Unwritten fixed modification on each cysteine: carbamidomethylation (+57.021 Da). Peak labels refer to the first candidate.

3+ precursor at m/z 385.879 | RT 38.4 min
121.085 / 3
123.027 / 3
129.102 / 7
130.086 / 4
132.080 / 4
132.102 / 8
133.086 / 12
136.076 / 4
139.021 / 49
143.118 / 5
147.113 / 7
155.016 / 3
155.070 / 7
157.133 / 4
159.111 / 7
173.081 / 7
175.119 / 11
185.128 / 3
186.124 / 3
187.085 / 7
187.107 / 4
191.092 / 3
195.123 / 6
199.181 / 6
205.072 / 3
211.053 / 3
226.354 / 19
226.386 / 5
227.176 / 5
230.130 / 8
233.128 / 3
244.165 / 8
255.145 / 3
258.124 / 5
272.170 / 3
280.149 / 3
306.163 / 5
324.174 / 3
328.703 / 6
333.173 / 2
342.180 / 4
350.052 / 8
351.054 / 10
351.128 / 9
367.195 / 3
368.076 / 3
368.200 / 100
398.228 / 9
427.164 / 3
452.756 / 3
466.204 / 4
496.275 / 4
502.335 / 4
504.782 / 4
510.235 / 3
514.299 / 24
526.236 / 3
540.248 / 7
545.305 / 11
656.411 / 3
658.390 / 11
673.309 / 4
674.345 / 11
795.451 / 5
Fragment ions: y1 +R = 175.119; y4 +QLE = 545.305; y5 +L = 658.390; y6 +H = 795.451; y6(2+) = 398.228; y8(2+) +NV = 504.782; b5(2+) = 306.163; y8-NH3(2+) = 496.275
Possible identities: {"FNVHLQLER": 0.90}
Modified residues: none; Elemental formula: C52H82N16O14; Taxon: Homo sapiens; Order not shown by the fragments: N2-V3, Q6-E8

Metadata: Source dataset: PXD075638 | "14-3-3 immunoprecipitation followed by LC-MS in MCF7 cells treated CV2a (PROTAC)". Sample source (organism): Homo sapiens. The sample: strain: MCF7; material: cells; extract: pan-14-3-3 immunoprecipitation. Digestion was done with trypsin. Acquired on Orbitrap Exploris 480 with HCD.